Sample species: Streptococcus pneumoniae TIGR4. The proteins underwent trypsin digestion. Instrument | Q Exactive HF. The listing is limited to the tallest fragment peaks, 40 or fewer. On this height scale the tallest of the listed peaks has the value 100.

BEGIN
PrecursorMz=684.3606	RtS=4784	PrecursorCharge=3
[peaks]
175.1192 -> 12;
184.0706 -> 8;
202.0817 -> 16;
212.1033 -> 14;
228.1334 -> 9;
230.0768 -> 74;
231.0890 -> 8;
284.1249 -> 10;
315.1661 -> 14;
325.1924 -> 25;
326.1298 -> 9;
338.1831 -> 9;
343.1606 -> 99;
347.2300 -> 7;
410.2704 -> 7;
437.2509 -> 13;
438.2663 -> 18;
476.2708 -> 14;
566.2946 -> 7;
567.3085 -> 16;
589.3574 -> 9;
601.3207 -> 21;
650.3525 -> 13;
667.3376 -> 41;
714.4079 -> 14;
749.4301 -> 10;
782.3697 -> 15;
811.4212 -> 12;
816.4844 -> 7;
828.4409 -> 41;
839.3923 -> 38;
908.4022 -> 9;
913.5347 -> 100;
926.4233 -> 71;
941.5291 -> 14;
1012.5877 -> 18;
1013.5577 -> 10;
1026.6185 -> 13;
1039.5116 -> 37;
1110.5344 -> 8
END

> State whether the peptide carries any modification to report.
No modifications to list.

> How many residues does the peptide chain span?
Peptide length = 18 residues.

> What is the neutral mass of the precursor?
It comes to 2050.060 Da, via (m/z − 1.00728) × 3.

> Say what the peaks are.
ion	m/z
y1+	175.1192
y2+	338.1831
y3+	437.2509
y4+	566.2946
y5+	667.3376
y6+	782.3697
y7+	839.3923
y8+	926.4233
y9+	1039.5116
y10+	1110.5344
b5+	601.3207
b6+	714.4079
b7+	828.4409
b8+	941.5291
b7-NH3+	811.4212
internal IN	228.1334

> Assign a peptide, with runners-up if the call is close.
KTEELINLALSGDTEVYR (0.99)
Further peaks fit a co-eluting peptide: NDLLPNLIETVK, 2+, precursor 684.89. Ions: b2+ 230.0768, b3+ 343.1606, y3+ 347.2300, y4+ 476.2708, y5+ 589.3574, y7+ 816.4844, y8+ 913.5347, y9+ 1026.6185